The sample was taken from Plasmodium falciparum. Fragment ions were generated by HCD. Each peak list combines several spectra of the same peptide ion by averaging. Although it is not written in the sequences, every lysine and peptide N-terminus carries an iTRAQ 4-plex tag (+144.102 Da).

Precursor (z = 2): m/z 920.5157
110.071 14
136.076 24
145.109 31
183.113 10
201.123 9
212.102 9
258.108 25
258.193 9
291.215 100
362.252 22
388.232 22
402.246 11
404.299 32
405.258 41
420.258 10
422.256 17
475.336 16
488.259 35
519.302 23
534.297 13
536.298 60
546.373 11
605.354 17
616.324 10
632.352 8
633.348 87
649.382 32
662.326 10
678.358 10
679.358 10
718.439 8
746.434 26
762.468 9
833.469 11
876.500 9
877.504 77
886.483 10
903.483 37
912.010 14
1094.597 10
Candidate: LFNNISASSLLMNK
ID confidence: almost certain
Intensity explained: 58%
Bond coverage: 10 of 13
Order not fixed by the main ion series: A7-S9, M12-N13
Explained peaks: 145.109: whole tag; 183.113: internal IS-H2O; 201.123: internal IS; 258.193: b1; 291.215: y1; 388.232: y2-NH3; 405.258: b2; 519.302: b3; 536.298: y3; 605.354: a4; 616.324: b4-NH3; 632.352: y4-NH3; 633.348: b4; 649.382: y4; 718.439: a5; 746.434: b5; 762.468: y5; 833.469: b6; 886.483: b7-H2O; 912.010: p-NH3 2+; 1094.597: y9